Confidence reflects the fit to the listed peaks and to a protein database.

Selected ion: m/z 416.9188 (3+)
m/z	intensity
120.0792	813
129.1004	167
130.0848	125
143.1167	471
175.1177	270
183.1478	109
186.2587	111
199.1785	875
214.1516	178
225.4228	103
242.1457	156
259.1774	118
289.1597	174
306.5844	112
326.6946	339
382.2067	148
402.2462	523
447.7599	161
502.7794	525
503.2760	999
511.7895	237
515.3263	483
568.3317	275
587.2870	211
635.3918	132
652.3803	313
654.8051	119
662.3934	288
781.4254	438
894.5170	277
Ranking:
* LLQIEHLLNR (prob. 99%)
PTMs: none | Chemical formula: C56H97N17O15 | Precursor neutral mass: 1247.735 Da
Peak annotations:
m/z 175.1177: y1
m/z 289.1597: y2
m/z 402.2462: y3
m/z 515.3263: y4
m/z 652.3803: y5
m/z 326.6946: y5++
m/z 781.4254: y6
m/z 894.5170: y7
m/z 447.7599: y7++
m/z 511.7895: y8++
m/z 568.3317: y9++
m/z 382.2067: y6-H2O++
m/z 502.7794: y8-H2O++
m/z 503.2760: y8-NH3++
m/z 199.1785: a2

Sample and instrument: Digestion protease: trypsin. Spectra were recorded on Orbitrap Exploris 480 using HCD fragmentation.